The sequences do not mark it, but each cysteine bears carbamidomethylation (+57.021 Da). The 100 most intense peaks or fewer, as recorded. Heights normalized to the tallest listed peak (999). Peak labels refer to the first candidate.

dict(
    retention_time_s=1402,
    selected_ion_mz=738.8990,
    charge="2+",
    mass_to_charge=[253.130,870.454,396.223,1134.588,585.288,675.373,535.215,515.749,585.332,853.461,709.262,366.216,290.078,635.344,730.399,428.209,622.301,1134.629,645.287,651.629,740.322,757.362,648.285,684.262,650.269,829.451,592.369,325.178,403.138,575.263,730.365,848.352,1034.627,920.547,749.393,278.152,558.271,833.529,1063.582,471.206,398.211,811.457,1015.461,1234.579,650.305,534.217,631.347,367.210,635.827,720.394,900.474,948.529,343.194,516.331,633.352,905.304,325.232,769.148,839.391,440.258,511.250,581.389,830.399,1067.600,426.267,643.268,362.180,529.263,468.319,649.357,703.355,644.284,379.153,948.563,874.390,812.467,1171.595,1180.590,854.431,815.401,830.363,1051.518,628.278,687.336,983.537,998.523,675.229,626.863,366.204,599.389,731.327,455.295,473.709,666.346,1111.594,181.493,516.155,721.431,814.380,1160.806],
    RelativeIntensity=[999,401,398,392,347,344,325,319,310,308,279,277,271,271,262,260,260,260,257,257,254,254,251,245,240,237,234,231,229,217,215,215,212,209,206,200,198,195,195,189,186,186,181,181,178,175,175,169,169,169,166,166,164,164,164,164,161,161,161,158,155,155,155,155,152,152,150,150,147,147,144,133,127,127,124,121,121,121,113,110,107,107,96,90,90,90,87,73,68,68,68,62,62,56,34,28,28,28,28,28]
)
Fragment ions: y2 (253.130), y3 (366.216), y7 (833.529), y8 (948.563), y9 (1063.582), y10 (1134.629), b4 (343.194), b6 (529.263), b7 (644.284), b8 (757.362), b10 (998.523), b11 (1111.594), b5-H2O (396.223), b6-H2O (511.250), precursor-NH3++ (730.399), int. IQLI (468.319)
Top candidate: AGLTADDIQLIIPH
Assignment confidence: high
Modifications: none
Chemical formula: C66H109N17O21
Calculated monoisotopic mass: 1475.7984 Da
Mass error: -10.1 ppm
Intensity explained: 21%
Bonds covered: 8 of 13
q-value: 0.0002
Protein: Beta-ketoacyl-[acyl-carrier-protein] synthase III (fabH, B2UPJ0)
Protein's organism: Akkermansia muciniphila

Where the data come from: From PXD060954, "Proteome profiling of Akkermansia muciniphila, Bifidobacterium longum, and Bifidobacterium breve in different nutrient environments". Source organism: Akkermansia muciniphila ATCC BAA-835. The protease used was trypsin. Mass spectrometer: timsTOF Pro.